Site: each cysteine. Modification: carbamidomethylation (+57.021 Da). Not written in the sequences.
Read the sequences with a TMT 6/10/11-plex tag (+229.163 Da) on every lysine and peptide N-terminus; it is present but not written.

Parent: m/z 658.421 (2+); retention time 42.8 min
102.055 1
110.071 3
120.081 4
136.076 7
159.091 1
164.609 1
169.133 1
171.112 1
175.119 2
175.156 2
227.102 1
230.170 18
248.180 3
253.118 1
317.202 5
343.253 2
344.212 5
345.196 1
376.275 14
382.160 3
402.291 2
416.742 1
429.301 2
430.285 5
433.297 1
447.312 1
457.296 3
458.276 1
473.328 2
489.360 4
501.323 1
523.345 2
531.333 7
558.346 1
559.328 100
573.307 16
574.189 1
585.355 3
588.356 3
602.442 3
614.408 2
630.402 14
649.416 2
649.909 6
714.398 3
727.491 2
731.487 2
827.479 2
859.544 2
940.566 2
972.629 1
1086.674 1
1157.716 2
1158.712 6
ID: NLQELLK
Posterior probability: 99%
Alternative assignments: none
Mods: only the fixed ones
Chemical formula: C54[13C]8H108N12[15N]2O16
Calculated monoisotopic mass: 1314.8277 Da
Intensity explained: 25%
Organism: Oceanidesulfovibrio marinus
Observed mass: 1314.827 Da
Fragment matches:
- immonium E, 102.055
- whole tag, 230.170
- b1, 344.212
- y1, 376.275
- a2, 429.301
- b2, 457.296
- y2, 489.360
- b3, 585.355
- y3, 602.442
- p-H2O++, 649.416
- p-NH3++, 649.909
- b4, 714.398
- y4, 731.487
- b5, 827.479
- y5, 859.544
- b6, 940.566
- y6, 972.629

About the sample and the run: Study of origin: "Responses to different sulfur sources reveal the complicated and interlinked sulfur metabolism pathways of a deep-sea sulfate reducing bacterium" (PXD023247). Species: Oceanidesulfovibrio marinus. Conditions of this sample: run type: fraction series; strain: CS1; material: cells. Enzyme used for proteolysis: trypsin. Measured on Q Exactive Plus (HCD).